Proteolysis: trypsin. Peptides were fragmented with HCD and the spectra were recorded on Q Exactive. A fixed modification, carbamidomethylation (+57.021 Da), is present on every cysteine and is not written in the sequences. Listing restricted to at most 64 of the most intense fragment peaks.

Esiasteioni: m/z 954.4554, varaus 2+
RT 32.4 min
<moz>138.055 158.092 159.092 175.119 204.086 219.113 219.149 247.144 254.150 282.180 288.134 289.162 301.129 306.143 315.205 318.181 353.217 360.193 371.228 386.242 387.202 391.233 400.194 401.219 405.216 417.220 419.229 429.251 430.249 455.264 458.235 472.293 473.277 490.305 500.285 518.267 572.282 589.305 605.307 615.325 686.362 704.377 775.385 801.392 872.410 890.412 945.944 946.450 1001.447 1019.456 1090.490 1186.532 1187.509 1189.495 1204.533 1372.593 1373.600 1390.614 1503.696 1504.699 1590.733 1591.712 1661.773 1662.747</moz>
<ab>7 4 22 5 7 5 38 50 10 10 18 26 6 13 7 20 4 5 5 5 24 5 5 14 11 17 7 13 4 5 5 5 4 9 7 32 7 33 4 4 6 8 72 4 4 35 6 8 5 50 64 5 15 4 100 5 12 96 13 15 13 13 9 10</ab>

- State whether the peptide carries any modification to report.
  No, nothing to report.

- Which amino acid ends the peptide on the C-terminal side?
  That is arginine (R).

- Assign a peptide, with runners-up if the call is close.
  1. VFASLWNAEDWATQGGR | near certain

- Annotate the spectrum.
  y1 +R = 175.119, y3 +GG = 289.162, y4 +Q = 417.220, y5 +T = 518.267, y6 +A = 589.305, y7 +W = 775.385, y8 +D = 890.412, y9 +E = 1019.456, y10 +A = 1090.490, y11 +N = 1204.533, y12 +W = 1390.614, y13 +L = 1503.696, y14 +S = 1590.733, y15 +A = 1661.773, b2 +VF = 247.144, b3 +A = 318.181, b4 +S = 405.216, b6 +LW = 704.377, y1-17 = 158.092, y4-17 = 400.194, y6-17 = 572.282, y9-18 = 1001.447, y11-18 = 1186.532, y11-17 = 1187.509, y12-18 = 1372.593, b4-18 = 387.202, b5-18 = 500.285, b6-18 = 686.362, b7-17 = 801.392, a2 = 219.149, precursor-17^2+ = 945.944, internal FA = 219.113, internal FAS-18 = 288.134, internal WN = 301.129, internal FAS = 306.143, internal FASL = 419.229, imm(W) = 159.092, precursor-17^2+ isotope = 946.450, y13 isotope = 1504.699

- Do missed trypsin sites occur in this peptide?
  None present.